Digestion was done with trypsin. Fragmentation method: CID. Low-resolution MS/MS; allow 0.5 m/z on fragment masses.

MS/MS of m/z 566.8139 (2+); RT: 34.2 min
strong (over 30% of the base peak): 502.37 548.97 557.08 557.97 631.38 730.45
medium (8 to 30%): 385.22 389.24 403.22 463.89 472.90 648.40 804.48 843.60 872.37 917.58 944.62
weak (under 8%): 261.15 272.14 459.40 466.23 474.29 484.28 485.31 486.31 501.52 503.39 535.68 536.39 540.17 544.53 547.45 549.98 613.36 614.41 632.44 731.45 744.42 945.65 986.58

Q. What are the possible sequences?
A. STTLVELQNK - confident

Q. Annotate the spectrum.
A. 261.15 (y2), 272.14 (b3-H2O), 385.22 (b4-H2O), 389.24 (y3), 403.22 (b4), 463.89 (y8-H2O^2), 472.90 (y8^2), 474.29 (a5), 502.37 (y4 or b5), 631.38 (y5), 632.44 (y5 M+1), 730.45 (y6), 731.45 (y6 M+1), 744.42 (b7), 843.60 (y7), 872.37 (b8), 944.62 (y8), 945.65 (y8 M+1), 986.58 (b9)

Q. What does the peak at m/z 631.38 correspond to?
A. The ion y5 accounts for m/z 631.38: the last 5 residues (ELQNK), charge 1+.

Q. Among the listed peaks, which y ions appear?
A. y2, y3, y5, y6, y7 and y8.